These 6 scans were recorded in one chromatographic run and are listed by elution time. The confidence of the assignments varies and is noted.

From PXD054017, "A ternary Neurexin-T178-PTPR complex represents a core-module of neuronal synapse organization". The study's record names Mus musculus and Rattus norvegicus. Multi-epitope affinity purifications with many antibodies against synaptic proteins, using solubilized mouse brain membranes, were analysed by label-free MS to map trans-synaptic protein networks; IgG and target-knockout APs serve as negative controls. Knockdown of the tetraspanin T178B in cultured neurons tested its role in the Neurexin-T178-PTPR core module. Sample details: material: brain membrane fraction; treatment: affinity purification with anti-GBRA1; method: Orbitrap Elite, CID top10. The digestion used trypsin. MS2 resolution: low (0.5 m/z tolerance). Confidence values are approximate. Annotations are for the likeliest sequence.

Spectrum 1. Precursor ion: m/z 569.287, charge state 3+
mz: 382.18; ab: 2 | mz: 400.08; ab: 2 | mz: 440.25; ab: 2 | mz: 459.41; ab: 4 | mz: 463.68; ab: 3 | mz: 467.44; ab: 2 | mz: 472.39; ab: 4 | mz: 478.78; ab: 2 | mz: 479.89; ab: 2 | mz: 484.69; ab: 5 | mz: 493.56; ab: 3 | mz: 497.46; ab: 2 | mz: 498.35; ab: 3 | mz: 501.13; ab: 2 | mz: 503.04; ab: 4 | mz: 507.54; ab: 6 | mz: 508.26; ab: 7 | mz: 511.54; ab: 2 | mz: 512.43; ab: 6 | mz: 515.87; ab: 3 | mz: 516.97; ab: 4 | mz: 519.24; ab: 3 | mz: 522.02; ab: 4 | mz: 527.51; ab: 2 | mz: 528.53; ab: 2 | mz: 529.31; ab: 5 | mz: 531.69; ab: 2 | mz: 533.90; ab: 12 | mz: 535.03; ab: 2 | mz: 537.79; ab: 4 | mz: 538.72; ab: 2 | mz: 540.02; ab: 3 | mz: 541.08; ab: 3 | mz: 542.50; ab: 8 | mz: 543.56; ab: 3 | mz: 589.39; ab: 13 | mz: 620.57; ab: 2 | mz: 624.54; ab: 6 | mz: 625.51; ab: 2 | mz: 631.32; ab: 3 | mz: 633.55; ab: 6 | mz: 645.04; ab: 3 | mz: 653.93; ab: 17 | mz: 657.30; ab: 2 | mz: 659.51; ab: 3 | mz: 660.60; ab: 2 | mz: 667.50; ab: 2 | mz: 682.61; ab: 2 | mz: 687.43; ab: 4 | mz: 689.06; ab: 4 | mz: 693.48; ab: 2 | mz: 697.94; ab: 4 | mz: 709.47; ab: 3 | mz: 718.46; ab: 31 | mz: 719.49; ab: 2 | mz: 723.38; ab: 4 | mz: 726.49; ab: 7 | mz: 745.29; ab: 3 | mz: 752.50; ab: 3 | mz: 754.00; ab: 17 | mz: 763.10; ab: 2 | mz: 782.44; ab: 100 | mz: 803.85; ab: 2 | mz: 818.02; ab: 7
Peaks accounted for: 459.41 -> y3 +VK(+57.02)R | 687.43 -> y5 +EV | 589.39 -> y9(2+) | 653.93 -> y10(2+) +E | 718.46 -> y11(2+) +E | 754.00 -> y12(2+) +A | 782.44 -> y13(2+) +G | 529.31 -> b6
Top hit: AAGAEEYAQQEVVK(+57.02)R (50%); else AAGAEEYAQQE(+57.02)VVKR (20%)

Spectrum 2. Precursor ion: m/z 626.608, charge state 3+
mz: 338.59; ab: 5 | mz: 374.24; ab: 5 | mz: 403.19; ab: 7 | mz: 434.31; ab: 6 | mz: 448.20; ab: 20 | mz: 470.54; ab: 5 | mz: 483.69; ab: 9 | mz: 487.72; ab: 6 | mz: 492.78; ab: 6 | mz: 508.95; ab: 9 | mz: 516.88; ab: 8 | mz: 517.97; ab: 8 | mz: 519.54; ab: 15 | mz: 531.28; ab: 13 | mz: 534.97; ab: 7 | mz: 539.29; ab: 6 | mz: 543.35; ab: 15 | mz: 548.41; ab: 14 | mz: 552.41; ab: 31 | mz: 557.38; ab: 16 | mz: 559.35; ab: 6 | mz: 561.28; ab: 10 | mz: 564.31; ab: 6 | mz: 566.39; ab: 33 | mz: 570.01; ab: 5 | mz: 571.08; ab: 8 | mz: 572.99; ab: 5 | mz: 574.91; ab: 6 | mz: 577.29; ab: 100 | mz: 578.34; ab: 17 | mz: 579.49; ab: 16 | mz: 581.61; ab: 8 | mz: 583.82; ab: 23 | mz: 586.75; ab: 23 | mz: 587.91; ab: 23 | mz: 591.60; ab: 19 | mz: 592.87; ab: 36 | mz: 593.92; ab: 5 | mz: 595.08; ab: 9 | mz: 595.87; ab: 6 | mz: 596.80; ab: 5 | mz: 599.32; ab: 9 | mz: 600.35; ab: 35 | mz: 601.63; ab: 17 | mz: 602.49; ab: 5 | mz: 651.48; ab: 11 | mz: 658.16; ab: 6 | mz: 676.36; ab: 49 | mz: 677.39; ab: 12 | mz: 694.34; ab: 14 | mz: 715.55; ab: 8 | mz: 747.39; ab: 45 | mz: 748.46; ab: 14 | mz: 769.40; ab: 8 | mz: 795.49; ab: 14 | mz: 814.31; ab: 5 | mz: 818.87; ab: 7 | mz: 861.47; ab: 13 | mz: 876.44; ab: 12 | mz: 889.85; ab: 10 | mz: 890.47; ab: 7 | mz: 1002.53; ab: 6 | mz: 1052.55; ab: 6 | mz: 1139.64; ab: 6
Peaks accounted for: 448.20 -> y3 +C(+57.02)LR | 577.29 -> y4 +E | 676.36 -> y5 +V | 747.39 -> y6 +A | 374.24 -> y6(2+) | 876.44 -> y7 +E | 861.47 -> y14(2+) | 889.85 -> y15(2+) +G | 814.31 -> b7 | 1002.53 -> b9 +ST | 566.39 -> b10(2+) +E | 601.63 -> b11(2+) +A | 651.48 -> b12(2+) +V | 559.35 -> y4-H2O | 492.78 -> b9-H2O(2+) | 557.38 -> b10-H2O(2+) | 592.87 -> b11-H2O(2+) | 578.34 -> y4 M+1 | 677.39 -> y5 M+1 | 748.46 -> y6 M+1
Top hit: VGC(+57.02)DRED(-18.01)STEAVEC(+57.02)LR (25%); else VGC(+57.02)D(-18.01)REDSTEAVEC(+57.02)LR (25%); else VGC(+57.02)DRE(-18.01)DSTEAVEC(+57.02)LR (25%); else VGC(+57.02)DREDST(-18.01)EAVEC(+57.02)LR (5%)

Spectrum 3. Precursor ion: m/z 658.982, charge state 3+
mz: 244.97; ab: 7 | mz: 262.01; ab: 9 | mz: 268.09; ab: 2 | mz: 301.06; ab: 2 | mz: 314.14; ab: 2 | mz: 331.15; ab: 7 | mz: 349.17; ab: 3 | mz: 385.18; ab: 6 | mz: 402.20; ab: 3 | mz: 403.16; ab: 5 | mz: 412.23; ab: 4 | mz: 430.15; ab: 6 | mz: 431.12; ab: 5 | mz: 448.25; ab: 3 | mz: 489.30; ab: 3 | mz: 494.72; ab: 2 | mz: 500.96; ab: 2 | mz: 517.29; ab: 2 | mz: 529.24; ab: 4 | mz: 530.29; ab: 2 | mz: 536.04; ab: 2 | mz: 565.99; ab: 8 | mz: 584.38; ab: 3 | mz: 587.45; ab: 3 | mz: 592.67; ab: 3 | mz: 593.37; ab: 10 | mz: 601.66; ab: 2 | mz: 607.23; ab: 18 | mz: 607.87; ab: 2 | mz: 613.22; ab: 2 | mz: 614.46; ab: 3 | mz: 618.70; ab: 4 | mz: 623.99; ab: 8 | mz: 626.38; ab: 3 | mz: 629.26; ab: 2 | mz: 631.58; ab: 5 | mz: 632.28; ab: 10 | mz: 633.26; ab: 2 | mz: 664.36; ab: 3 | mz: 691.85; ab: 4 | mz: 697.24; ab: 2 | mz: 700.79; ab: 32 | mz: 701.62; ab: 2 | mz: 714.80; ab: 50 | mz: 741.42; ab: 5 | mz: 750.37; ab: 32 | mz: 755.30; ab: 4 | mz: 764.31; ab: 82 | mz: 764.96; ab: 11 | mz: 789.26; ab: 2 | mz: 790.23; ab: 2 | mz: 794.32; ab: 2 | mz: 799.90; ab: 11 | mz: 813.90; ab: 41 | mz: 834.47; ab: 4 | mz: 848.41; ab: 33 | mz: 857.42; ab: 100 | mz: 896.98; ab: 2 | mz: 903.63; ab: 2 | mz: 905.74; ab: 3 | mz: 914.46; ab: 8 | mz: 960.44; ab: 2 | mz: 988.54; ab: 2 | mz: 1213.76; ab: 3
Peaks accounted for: 517.29 -> y5 | 794.32 -> y7 +YN | 988.54 -> y9 +GH | 607.23 -> y11(2+) +PQ | 714.80 -> y13(2+) +TN | 764.31 -> y14(2+) +V | 813.90 -> y15(2+) +V | 857.42 -> y16(2+) +S | 262.01 -> b2 +FN | 349.17 -> b3 +S | 448.25 -> b4 +V | 402.20 -> y4-H2O | 403.16 -> y4-NH3 | 613.22 -> y6-H2O | 848.41 -> y16-H2O(2+) | 331.15 -> b3-H2O | 529.24 -> b5-H2O
Top hit: FNSVVTNPQGHYNPS(+27.99)TGK (55%); else FNSVVTNPQGHYNPST(+27.99)GK (30%)

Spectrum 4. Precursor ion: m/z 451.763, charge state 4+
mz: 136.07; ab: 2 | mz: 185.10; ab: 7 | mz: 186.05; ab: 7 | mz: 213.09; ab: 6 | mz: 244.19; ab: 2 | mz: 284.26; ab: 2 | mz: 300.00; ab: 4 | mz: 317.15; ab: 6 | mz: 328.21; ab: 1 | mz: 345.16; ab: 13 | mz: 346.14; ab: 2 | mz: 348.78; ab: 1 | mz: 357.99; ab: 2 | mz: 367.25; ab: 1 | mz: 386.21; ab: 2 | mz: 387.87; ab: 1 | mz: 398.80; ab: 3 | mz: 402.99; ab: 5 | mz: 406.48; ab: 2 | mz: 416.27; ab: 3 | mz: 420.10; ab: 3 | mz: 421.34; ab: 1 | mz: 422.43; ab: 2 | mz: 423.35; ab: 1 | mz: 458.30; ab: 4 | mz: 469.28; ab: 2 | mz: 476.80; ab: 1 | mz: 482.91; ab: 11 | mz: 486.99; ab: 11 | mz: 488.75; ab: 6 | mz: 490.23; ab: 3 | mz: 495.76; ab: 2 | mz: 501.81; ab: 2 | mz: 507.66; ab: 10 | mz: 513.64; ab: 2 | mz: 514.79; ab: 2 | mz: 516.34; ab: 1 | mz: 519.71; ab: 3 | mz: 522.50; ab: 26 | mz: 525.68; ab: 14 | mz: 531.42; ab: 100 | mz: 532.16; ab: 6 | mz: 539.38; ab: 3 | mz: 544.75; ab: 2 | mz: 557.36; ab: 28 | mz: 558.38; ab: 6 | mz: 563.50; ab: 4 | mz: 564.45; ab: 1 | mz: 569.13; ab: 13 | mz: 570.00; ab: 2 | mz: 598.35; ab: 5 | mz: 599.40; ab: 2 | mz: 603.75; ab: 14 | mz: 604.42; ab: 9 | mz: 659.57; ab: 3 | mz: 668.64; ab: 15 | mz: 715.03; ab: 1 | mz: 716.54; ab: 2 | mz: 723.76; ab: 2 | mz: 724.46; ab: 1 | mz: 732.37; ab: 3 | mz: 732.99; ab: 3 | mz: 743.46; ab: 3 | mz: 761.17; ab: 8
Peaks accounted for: 490.23 -> y4 | 486.99 -> y8(2+) | 522.50 -> y9(2+) +A | 603.75 -> y10(2+) +Y | 668.64 -> y11(2+) +E | 732.37 -> y12(2+) +Q | 507.66 -> y13(3+) +G | 531.42 -> y14(3+) +A | 569.13 -> y15(3+) +L | 213.09 -> b2 +VL | 598.35 -> b6 | 544.75 -> b10(2+) | 185.10 -> a2 | 761.17 -> y13(2+) or b7 | 599.40 -> b6 M+1
Top hit: VLAGQEYAAK(+57.02)IINTKK (60%); else VLAGQEYAAKIINTK(+57.02)K (5%)

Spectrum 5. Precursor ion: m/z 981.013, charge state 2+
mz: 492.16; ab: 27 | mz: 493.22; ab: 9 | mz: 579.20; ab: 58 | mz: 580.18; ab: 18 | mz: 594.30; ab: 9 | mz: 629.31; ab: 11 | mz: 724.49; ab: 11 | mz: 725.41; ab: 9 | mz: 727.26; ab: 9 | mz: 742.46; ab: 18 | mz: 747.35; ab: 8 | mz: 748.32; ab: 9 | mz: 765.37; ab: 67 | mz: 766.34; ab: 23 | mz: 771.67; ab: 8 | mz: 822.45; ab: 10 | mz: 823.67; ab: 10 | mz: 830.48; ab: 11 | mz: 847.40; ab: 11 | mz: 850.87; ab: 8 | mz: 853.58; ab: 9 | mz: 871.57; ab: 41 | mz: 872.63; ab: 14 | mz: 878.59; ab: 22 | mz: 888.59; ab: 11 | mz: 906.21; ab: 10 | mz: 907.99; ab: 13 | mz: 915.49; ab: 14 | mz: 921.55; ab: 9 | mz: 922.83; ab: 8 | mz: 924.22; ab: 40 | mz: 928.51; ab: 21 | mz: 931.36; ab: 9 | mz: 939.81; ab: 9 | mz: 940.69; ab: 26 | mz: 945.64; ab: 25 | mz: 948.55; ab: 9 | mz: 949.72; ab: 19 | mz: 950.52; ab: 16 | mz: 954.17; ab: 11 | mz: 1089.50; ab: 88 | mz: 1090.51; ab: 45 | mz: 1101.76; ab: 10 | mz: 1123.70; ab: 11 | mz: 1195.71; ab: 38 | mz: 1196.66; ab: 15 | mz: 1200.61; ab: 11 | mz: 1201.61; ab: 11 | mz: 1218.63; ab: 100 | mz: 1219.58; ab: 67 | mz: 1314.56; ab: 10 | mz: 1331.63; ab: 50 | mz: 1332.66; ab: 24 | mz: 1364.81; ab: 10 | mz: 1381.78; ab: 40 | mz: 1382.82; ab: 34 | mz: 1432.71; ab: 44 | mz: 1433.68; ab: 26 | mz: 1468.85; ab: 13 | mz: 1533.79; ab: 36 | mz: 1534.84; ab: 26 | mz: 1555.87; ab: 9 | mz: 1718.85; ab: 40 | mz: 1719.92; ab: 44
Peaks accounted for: 492.16 -> y5 | 579.20 -> y6 +S | 765.37 -> y7 +W | 878.59 -> y8 +L | 1089.50 -> y10 +NP | 1218.63 -> y11 +E | 1331.63 -> y12 +I | 1432.71 -> y13 +T | 1533.79 -> y14 +T | 1718.85 -> y16 +GQ | 924.22 -> y17(2+) +K | 629.31 -> b6 | 742.46 -> b7 +I | 871.57 -> b8 +E | 1195.71 -> b11 +NPL | 1381.78 -> b12 +W | 1468.85 -> b13 +S | 1555.87 -> b14 +S | 747.35 -> y7-H2O | 748.32 -> y7-NH3 | 1200.61 -> y11-H2O | 724.49 -> b7-H2O | 853.58 -> b8-H2O | 1364.81 -> b12-NH3 | 493.22 -> y5 M+1 | 580.18 -> y6 M+1 | 766.34 -> y7 M+1 | 872.63 -> b8 M+1 | 1090.51 -> y10 M+1 | 1196.66 -> b11 M+1 | 1219.58 -> y11 M+1 | 1332.66 -> y12 M+1 | 1382.82 -> b12 M+1 | 1433.68 -> y13 M+1 | 1534.84 -> y14 M+1 | 1719.92 -> y16 M+1
Top hit: LKGQTTIENPLWSSSGNK via the M+1 peak (98%)
Calculated mass: 1959.0062 Da
Bonds covered: 12 of 17
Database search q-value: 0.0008

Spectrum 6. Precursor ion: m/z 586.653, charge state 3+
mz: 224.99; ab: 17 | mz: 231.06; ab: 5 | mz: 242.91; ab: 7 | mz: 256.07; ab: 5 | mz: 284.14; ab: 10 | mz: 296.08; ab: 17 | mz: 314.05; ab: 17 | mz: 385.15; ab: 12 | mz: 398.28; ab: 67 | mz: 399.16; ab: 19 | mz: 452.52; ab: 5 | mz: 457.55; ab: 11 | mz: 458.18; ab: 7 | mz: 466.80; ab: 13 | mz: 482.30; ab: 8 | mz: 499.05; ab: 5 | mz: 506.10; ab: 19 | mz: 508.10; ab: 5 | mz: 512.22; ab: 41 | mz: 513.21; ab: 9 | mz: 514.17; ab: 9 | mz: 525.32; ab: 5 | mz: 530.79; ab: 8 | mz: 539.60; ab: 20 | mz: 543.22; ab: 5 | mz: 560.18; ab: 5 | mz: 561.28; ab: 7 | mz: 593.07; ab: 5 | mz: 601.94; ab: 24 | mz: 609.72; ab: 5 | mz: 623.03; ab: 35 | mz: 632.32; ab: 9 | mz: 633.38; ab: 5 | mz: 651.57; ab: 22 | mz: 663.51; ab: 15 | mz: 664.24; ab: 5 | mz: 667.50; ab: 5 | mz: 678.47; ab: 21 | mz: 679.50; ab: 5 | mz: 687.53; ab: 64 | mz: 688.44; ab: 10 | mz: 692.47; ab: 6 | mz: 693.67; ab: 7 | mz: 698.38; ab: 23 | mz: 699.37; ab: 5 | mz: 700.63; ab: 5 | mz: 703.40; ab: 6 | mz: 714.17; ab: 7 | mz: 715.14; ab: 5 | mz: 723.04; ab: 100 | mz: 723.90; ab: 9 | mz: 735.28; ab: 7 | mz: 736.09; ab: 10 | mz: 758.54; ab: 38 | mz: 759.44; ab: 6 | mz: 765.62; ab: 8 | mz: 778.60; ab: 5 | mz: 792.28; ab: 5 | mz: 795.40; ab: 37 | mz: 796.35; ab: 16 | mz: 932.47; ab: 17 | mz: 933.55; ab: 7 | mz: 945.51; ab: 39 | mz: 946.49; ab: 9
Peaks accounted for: 399.16 -> y3 +SHR | 512.22 -> y4 +I | 795.40 -> y6 +PW | 398.28 -> y6(2+) | 932.47 -> y7 +H | 466.80 -> y7(2+) | 623.03 -> y10(2+) +ALK | 687.53 -> y11(2+) +E | 723.04 -> y12(2+) +A | 758.54 -> y13(2+) +A | 506.10 -> y13(3+) | 539.60 -> y14(3+) +T | 314.05 -> b3 +(+27.99)-ITA | 385.15 -> b4 +A | 514.17 -> b5 +E | 678.47 -> y11-H2O(2+) | 224.99 -> b2-H2O | 296.08 -> b3-H2O | 945.51 -> b9-H2O | 482.30 -> b9(2+) or y12(3+) | 530.79 -> y8(2+) or b10(2+) | 698.38 -> y5 or b7 | 513.21 -> y4 M+1 | 796.35 -> y6 M+1 | 933.55 -> y7 M+1 | 946.49 -> b9-H2O M+1
Top hit: (+27.99)-ITAAEALKHPWISHR (75%); else IT(+27.99)AAEALKHPWISHR (15%)